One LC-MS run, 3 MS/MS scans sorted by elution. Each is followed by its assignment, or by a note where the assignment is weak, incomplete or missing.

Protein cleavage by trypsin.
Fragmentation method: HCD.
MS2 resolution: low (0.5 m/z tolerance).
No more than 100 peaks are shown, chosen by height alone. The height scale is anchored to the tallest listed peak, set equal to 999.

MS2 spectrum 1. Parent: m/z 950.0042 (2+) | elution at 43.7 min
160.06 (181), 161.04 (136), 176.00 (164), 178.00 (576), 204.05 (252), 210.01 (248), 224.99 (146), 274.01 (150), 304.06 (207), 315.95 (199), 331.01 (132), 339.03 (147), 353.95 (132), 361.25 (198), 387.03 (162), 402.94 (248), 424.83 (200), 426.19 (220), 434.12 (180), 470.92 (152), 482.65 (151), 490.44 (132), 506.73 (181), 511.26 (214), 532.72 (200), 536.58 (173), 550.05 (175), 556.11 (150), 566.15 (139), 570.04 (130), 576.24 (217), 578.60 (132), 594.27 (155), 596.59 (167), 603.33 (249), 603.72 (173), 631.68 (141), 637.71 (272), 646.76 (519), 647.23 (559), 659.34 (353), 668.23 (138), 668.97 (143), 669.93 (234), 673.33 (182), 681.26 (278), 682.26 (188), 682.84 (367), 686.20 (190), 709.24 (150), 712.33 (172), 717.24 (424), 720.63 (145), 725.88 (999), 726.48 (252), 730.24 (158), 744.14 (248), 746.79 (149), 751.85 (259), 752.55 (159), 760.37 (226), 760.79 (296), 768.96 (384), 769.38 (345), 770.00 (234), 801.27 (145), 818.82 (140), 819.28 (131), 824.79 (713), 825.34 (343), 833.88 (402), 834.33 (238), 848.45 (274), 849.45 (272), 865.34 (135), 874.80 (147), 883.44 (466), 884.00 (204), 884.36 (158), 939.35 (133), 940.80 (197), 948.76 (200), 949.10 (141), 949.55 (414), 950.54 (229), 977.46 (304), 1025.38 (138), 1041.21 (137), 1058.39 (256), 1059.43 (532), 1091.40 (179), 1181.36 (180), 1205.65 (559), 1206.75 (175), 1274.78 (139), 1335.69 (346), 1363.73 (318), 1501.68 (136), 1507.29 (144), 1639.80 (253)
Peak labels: 361.25 -> y3, 511.26 -> b4, 848.45 -> b7, 977.46 -> b8, 1205.65 -> b10, 646.76 -> b11^2+, 1363.73 -> b12, 725.88 -> b13^2+, 769.38 -> b14^2+, 833.88 -> b15^2+, 883.44 -> b16^2+, 224.99 -> b2-NH3, 1274.78 -> b11-H2O or y12, 1206.75 -> b10 M+1
Possible sequences:
1) LKIRISHELDSASSEVN at M+1 [99%]
Calculated mass: 1896.9905 Da | Bonds covered: 10 of 16

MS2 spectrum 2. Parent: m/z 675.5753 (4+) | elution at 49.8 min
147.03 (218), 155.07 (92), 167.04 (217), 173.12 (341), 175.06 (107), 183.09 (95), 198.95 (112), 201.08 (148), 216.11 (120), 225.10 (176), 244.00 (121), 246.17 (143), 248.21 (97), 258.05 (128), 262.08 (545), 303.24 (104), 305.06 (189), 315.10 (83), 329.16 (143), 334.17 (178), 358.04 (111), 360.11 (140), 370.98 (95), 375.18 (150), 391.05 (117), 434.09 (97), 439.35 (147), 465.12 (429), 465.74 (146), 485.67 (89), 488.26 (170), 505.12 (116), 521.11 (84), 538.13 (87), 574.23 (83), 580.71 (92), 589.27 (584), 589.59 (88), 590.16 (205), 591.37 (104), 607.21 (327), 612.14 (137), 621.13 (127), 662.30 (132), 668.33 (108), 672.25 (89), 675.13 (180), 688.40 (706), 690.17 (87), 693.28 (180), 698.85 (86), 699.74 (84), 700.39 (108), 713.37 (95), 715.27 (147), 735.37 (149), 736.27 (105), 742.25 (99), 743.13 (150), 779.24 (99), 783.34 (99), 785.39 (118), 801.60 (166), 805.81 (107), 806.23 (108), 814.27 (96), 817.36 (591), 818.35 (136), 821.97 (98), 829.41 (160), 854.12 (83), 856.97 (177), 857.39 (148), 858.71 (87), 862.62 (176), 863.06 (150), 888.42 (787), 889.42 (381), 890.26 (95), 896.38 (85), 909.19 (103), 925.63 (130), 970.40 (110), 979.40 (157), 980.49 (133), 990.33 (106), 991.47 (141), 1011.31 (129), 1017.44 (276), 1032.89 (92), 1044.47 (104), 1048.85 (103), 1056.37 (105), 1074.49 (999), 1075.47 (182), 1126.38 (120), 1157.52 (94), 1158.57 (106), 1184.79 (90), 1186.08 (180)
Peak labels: 147.03 -> y1, 262.08 -> y2, 391.05 -> y3, 607.21 -> y5, 735.37 -> y6, 465.12 -> y7^2+, 1044.47 -> y8, 1157.52 -> y9, 979.40 -> y16^2+, 1186.08 -> y19^2+, 201.08 -> b2, 329.16 -> b3, 742.25 -> b6, 829.41 -> b7, 183.09 -> b2-H2O, 173.12 -> a2
Possible sequences:
1) LSQEFHSLEDKLDLDH[Carbamidomethyl]KSEEDK [80%]
2) none of these [20%]

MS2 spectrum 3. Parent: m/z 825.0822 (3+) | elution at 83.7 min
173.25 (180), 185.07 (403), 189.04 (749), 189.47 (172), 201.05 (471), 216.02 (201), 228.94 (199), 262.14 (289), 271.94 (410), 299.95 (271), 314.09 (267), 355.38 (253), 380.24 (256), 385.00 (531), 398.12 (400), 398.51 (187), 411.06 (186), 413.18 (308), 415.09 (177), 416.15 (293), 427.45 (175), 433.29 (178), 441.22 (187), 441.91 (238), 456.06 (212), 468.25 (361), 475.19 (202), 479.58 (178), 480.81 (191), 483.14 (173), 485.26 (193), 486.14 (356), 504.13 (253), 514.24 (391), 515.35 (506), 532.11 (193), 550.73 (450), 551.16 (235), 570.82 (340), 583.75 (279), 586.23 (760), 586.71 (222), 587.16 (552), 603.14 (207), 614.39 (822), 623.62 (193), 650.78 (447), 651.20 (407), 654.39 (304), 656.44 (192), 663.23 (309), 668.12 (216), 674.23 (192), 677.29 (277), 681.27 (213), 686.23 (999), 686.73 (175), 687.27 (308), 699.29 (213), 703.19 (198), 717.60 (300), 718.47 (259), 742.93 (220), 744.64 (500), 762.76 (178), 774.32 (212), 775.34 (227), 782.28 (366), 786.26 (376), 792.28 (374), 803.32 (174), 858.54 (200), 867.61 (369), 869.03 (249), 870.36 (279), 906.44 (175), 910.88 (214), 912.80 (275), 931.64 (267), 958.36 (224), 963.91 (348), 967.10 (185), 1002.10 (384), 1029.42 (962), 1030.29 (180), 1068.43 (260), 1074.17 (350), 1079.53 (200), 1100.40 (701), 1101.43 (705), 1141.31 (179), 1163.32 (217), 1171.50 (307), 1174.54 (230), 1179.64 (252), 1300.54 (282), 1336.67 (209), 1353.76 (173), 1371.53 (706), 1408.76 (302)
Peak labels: 189.04 -> y2, 674.23 -> y7, 398.12 -> b5, 485.26 -> b6, 699.29 -> b8, 786.26 -> b9, 958.36 -> b11, 1029.42 -> b12, 1100.40 -> b13, 550.73 -> b13^2+, 1171.50 -> b14, 586.71 -> b14^2+, 1300.54 -> b15, 650.78 -> b15^2+, 1371.53 -> b16, 686.23 -> b16^2+, 742.93 -> b17^2+, 792.28 -> b18^2+, 681.27 -> b8-H2O, 677.29 -> b16-H2O^2+, 1030.29 -> b12 M+1
Possible sequences:
1) TGPAASTLSDGAAAEALVESSEVAVIG [99%]
Calculated mass: 2472.2231 Da | Bonds covered: 14 of 26